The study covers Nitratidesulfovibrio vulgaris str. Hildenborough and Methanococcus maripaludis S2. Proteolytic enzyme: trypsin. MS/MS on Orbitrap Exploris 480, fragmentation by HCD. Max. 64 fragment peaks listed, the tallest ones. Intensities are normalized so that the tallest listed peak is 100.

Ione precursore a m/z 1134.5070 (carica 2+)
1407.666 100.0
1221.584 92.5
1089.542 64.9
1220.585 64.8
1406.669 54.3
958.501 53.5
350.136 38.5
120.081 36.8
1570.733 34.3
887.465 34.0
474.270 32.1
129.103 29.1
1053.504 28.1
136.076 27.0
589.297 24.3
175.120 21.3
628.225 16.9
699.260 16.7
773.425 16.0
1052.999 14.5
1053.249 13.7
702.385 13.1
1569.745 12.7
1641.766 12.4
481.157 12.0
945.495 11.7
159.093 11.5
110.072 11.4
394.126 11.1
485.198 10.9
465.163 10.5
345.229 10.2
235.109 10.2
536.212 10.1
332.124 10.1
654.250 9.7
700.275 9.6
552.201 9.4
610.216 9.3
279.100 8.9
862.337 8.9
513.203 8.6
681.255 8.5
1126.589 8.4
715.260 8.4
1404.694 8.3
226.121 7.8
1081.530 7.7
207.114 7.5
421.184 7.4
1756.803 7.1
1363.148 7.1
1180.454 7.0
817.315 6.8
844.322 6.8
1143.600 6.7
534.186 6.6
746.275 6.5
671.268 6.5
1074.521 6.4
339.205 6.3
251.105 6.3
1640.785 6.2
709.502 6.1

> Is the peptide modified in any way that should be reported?
No modifications to list.

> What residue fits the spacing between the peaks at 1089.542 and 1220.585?
The step is 131.043; methionine (M) has residue mass 131.040 and matches it.

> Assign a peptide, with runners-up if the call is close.
FSDYDAYWMMANAIDEAVR, probability 90%

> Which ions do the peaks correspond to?
175.120 y1, 345.229 y3, 474.270 y4, 589.297 y5, 702.385 y6, 773.425 y7, 887.465 y8, 958.501 y9, 1089.542 y10, 1220.585 y11, 1406.669 y12, 1569.745 y13, 1640.785 y14, 235.109 b2, 350.136 b3, 513.203 b4, 628.225 b5, 699.260 b6, 862.337 b7, 332.124 b3-H2O, 610.216 b5-H2O, 681.255 b6-H2O, 844.322 b7-H2O, 207.114 a2, 671.268 a6, 251.105 internal DY-CO, 279.100 internal DY, 394.126 internal DYD, 465.163 internal DYDA, 481.157 internal SDYD, 120.081 immonium F, 136.076 immonium Y, 159.093 immonium W, 1221.584 y11 13C

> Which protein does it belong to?
Phosphoribosylformylglycinamidine synthase subunit PurL (purL, Q726B8, Nitratidesulfovibrio vulgaris), residues 528 to 546.